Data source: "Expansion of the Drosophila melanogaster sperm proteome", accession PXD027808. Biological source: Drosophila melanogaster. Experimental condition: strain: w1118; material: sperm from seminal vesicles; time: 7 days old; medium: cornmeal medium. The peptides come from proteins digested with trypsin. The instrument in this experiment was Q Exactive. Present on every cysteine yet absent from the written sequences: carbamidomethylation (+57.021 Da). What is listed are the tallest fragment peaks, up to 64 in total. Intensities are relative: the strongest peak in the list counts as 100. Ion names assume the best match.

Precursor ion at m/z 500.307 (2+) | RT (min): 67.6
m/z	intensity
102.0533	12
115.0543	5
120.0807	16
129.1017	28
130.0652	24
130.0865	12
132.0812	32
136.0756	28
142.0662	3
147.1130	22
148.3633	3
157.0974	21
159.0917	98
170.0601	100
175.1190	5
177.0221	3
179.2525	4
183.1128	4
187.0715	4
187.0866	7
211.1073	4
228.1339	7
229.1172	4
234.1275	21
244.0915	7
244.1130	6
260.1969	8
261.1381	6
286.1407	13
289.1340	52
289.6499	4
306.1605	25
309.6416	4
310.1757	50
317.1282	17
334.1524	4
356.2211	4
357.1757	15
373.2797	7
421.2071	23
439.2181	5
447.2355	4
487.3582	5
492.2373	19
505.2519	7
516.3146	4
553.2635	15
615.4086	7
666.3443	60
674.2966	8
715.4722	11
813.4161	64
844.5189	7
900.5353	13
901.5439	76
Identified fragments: 147.1130 y1, 260.1969 y2, 373.2797 y3, 615.4086 y5, 900.5353 y8, 157.0974 b2, 286.1407 b3, 130.0865 y1-17, 129.1017 a2
Proposed peptide: VGEVELLLK (strong, 90%)
Theoretical neutral mass: 998.6012 Da; Intensity explained: 13%; Protein: Uncharacterized protein (CG2164, Q8IMJ2); Organism: Drosophila melanogaster; Precursor neutral mass: 998.599 Da; Residues the ladder does not order: E5-L6
Apparently also in the isolation window: WFLNEYK, 2+, precursor 500.25. Ions: 310.1757 y2, 439.2181 y3, 553.2635 y4, 666.3443 y5, 813.4161 y6